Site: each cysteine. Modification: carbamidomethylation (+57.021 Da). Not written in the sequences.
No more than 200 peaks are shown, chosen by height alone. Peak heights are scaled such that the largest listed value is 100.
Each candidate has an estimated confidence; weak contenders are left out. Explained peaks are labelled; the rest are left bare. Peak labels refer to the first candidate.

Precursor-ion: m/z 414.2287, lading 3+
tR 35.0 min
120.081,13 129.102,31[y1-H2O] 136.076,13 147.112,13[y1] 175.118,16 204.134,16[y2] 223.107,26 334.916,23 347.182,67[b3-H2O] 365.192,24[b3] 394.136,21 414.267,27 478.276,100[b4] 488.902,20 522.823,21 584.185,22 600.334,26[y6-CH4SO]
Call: HVQLVM(+15.99)EAIGK
Conf.: 90%
Modifications: oxidation on M6; Calculated mass: 1239.6645 Da; Mass error: -0.2 ppm; Intensity explained: 58%; Cleavages seen: 4 of 10; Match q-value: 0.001; Protein match: RRP12-like protein (RRP12, Q5JTH9); Species: Homo sapiens

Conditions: Material from Homo sapiens was analysed. Sample details: strain: SK-N-AS; material: cell lysate; treatment: anti-V5 immunoprecipitation; time: 24 h after transfection; extract: V5 immunoprecipitate eluate; method: nanoLC C18, positive mode, DDA, Q Exactive. Peptides were produced with trypsin as the protease.